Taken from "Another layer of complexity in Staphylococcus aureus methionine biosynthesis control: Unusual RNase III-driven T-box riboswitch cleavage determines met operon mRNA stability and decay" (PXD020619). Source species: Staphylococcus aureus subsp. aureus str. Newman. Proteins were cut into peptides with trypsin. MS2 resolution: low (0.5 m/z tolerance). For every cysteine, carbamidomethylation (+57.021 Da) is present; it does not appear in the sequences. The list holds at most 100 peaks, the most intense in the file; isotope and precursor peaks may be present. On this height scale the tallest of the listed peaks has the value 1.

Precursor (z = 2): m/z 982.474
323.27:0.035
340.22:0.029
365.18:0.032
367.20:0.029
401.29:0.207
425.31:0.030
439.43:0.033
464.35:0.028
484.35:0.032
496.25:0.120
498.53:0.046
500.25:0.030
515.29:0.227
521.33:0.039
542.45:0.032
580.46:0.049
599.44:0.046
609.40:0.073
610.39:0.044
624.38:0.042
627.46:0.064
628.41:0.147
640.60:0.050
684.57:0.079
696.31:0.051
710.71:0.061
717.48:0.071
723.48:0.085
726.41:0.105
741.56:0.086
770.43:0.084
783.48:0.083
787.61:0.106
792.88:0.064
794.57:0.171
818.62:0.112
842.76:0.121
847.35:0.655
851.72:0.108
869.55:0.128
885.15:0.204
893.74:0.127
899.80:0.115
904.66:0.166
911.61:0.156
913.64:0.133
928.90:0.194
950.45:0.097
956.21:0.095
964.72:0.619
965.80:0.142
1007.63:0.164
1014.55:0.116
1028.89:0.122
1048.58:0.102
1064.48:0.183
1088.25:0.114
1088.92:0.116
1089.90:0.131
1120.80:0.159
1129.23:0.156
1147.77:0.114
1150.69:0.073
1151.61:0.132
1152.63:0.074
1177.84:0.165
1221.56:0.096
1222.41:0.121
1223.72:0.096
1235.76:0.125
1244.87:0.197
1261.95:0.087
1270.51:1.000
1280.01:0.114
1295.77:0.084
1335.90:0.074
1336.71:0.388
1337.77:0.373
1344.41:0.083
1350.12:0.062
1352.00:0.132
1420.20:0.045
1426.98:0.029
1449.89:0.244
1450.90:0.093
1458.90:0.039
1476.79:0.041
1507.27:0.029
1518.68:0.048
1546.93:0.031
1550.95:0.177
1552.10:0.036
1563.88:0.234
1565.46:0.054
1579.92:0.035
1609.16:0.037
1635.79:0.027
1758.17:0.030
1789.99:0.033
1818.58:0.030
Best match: (+26)-ISEGTICYTGDILNPER
Estimated probability: 85%
Runners-up: -
Monoisotopic mass: 1962.9357 Da
Intensity explained: 27%
Bond coverage: 10 of 16
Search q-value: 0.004
Order taken from the database: I1-S2, E3-I6, G10-D11, P15-E16
Marked peaks: 1336.71: b12, 1337.77: y11, 1449.89: b13, 1563.88: b14, 515.29: y4, 401.29: y3, 1177.84: y10, 628.41: y5, 913.64: y8, 869.55: y15++, 496.25: b5-H2O, 1014.55: y9, 787.61: b7, 950.45: b8, 1223.72: b11, 741.56: y6, 723.48: y6-H2O, 609.40: b6-H2O, 627.46: b6, 599.44: a6, 1789.99: b16, 1546.93: b14-NH3